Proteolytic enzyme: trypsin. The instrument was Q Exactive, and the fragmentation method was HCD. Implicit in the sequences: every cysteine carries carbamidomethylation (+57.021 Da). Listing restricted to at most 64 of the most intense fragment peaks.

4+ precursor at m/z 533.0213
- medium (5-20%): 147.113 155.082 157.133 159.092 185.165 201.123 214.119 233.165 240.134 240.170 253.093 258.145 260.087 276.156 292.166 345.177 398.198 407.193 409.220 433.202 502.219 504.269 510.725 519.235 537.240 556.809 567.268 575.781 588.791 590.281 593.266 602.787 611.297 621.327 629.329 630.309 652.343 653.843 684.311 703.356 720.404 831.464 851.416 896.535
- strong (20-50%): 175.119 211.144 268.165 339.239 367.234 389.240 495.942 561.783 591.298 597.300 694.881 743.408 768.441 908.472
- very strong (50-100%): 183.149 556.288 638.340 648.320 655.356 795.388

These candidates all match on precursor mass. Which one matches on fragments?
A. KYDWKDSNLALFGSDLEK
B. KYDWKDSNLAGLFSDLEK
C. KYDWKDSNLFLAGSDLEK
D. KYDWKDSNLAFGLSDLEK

A, which is KYDWKDSNLALFGSDLEK. Matched b and y ions by option: 15 for A, 12 for B, 11 for C and 12 for D.

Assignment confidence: 99%
Fragment annotation: 147.113: y1; 159.092: imm W; 258.145: y2-18; 260.087: internal GSD; 276.156: y2; 292.166: b2; 389.240: y3; 398.198: y7^2; 407.193: b3; 504.269: y4; 510.725: b8-17^2; 519.235: b8^2; 567.268: b9-17^2; 575.781: b9^2; 591.298: y5; 593.266: b4; 602.787: b10-17^2; 611.297: b10^2; 630.309: y6-18; 648.320: y6; 703.356: b5-18; 795.388: y7; 908.472: y8
Likely also present: LPIYTDKIVFAYR, charge 3, m/z 533.64; its peaks: 175.119: y1; 211.144: b2; 409.220: y3; 556.288: y4; 655.356: y5; 768.441: y6; 831.464: b7; 896.535: y7